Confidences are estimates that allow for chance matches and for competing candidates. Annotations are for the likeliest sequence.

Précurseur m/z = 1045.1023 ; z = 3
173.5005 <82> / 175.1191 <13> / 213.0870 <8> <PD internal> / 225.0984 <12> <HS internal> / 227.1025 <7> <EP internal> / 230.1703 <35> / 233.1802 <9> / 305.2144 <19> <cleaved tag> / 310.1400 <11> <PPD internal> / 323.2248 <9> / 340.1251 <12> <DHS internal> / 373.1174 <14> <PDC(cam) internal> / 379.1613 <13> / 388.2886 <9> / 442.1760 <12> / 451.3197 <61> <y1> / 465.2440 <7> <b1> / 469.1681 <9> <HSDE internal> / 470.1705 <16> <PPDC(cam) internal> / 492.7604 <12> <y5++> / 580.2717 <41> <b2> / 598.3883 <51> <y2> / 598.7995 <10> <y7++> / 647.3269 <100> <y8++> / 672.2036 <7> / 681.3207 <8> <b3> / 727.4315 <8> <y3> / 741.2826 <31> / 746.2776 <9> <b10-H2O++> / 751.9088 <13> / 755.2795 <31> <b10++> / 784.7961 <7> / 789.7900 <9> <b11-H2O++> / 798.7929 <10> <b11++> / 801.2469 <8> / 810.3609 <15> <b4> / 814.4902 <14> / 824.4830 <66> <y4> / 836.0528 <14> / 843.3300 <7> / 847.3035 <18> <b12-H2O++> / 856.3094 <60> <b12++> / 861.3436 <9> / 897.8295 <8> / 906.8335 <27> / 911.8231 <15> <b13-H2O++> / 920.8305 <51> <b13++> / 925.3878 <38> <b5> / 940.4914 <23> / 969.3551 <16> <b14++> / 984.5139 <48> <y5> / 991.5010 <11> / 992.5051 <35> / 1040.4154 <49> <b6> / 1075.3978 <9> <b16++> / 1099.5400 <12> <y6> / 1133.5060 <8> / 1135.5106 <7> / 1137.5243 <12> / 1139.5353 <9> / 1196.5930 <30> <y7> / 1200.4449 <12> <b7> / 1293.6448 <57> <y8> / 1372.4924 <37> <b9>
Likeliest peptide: (tmtpro)-C(cam)DTEDDC(cam)GDHSDEPPDC(cam)PEFK(tmtpro) [very strong]
Modified residues: a TMTpro tag on the N-terminus, carbamidomethylation on C1, carbamidomethylation on C7, carbamidomethylation on C17 and a TMTpro tag on K21 | Theoretical neutral mass: 3132.2880 Da | Share of listed intensity explained: 70% | Backbone bonds with an ion: 19 of 20 | Taxon: Rattus norvegicus | Precursor neutral mass: 3132.285 Da | Order taken from the database: G8-D9

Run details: The sample was taken from Rattus norvegicus. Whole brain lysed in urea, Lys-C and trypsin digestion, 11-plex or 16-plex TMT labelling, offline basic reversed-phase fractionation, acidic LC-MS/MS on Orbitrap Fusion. Sample details: material: whole brain. The peptides come from proteins digested with trypsin. Which instrument and fragmentation? Orbitrap Fusion and HCD.